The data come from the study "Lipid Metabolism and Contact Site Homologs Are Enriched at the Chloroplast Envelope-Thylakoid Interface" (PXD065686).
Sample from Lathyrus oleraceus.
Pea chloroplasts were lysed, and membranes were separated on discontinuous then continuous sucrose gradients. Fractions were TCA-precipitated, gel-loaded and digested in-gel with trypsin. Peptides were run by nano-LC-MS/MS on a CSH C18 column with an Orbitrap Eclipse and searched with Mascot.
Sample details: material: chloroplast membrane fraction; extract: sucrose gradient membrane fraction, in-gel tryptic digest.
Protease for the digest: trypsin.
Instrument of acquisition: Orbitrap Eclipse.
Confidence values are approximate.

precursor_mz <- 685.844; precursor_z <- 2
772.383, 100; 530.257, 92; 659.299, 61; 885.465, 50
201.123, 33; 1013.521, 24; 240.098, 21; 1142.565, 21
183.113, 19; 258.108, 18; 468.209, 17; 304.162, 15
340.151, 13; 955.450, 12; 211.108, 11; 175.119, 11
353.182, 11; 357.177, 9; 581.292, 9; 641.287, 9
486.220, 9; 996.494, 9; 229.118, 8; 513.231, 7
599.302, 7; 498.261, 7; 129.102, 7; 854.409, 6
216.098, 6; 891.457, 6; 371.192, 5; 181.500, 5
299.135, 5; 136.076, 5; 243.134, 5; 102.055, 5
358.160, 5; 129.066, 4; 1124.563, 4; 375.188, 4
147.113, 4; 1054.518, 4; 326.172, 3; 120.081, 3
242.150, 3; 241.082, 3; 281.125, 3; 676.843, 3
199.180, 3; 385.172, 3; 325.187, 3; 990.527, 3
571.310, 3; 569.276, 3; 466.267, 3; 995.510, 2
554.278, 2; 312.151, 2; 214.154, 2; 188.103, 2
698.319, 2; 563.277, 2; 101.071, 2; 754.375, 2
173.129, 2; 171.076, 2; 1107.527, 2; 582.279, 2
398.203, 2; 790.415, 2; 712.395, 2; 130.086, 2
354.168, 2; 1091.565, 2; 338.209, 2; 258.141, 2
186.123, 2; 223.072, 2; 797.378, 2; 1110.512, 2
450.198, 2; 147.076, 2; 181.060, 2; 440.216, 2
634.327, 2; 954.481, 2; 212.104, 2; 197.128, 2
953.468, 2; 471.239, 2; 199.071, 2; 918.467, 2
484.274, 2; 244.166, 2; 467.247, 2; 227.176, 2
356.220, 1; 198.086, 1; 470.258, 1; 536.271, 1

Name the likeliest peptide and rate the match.
EVEQLLEPEER, 99%

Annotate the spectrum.
y6	772.38
y4	530.26
y5	659.30
y7	885.47
a2	201.12
y8	1013.52
int(EQ-H2O)	240.10
y9	1142.57
int(EQ)	258.11
b4-H2O	468.21
y2	304.16
b3-H2O	340.15
b2-H2O	211.11
y1	175.12
int(EQL-H2O)	353.18
int(VEQ)	357.18
b5-H2O	581.29
y5-H2O	641.29
b4	486.22
y8-NH3	996.49
b2	229.12
y4-NH3	513.23
b5	599.30
y8-H2O++	498.26
int(EQL)	371.19
int(LE)	243.13
a1	102.06
b3	358.16
y9-H2O	1124.56
int(QL)	242.15
precursor-H2O++	676.84
int(LL-CO)	199.18
a5	571.31
y8-H2O	995.51
int(QL-CO)	214.15
y9-NH3++	563.28
imm. Q	101.07
y6-H2O	754.38
b5-NH3	582.28
b6	712.40
int(LLE-H2O)	338.21
int(EQLL)	484.27
int(LL)	227.18
int(LLE)	356.22
int(VEQL)	470.26

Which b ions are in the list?
b2, b3, b4, b5 and b6.

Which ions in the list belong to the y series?
y1, y2, y4, y5, y6, y7, y8 and y9.